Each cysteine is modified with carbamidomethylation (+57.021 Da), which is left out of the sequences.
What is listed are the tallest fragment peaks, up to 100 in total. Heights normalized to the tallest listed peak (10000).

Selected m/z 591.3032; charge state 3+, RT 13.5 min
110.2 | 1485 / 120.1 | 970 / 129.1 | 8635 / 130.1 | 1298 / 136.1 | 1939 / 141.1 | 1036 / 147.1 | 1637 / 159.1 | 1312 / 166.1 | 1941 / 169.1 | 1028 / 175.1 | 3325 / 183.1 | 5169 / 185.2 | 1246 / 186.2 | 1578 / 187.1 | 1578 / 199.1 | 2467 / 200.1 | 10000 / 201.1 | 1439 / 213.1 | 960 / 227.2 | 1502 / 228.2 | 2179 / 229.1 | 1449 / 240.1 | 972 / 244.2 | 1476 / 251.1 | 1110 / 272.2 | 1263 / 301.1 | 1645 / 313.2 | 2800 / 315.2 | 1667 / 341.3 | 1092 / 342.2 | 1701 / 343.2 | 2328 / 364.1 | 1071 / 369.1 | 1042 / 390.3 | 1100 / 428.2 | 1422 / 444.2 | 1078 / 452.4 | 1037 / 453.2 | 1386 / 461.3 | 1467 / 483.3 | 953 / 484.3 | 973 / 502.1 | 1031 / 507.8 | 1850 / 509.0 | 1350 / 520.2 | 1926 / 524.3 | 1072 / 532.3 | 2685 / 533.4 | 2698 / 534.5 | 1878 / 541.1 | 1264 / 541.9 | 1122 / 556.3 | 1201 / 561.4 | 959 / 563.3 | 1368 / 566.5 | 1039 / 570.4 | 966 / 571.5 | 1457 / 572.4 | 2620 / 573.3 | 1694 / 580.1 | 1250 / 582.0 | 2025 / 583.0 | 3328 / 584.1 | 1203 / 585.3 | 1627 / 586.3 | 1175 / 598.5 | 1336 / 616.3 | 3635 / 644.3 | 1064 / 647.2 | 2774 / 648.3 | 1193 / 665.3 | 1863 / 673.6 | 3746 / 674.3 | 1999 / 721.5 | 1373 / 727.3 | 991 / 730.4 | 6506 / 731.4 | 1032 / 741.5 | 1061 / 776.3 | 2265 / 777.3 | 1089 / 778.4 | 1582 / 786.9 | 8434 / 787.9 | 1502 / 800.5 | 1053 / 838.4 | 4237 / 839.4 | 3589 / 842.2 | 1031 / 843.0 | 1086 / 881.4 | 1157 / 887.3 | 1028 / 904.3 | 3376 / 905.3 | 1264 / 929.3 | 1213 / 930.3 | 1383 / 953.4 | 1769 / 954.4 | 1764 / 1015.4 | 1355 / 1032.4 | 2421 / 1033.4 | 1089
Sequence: AQLLDAQQQEDAASKR (confidence 0.99)
Modified residues: none; Theoretical neutral mass: 1770.8860 Da; Precursor mass error: +1.0 ppm
Peak identities: 175.1 [y1]; 183.1 [b2-NH3]; 200.1 [b2]; 313.2 [b3]; 390.3 [y3]; 461.3 [y4]; 524.3 [b5-NH3]; 532.3 [y5]; 563.3 [b10^2+]; 616.3 [y11^2+]; 647.2 [y6 or b12-H2O^2+]; 673.6 [y12^2+]; 730.4 [y13^2+]; 776.3 [y7]; 777.3 [y7 iso1]; 786.9 [y14^2+]; 904.3 [y8]; 905.3 [y8 iso1]; 1032.4 [y9]; 1033.4 [y9 iso1]

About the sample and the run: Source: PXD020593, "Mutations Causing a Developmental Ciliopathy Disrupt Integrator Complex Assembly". Species in the dataset: Drosophila melanogaster and Homo sapiens. Sample details: strain: S2. The protease used was trypsin. Mass spectrometer used: Orbitrap Fusion. Fragment m/z values are accurate only to about 0.5.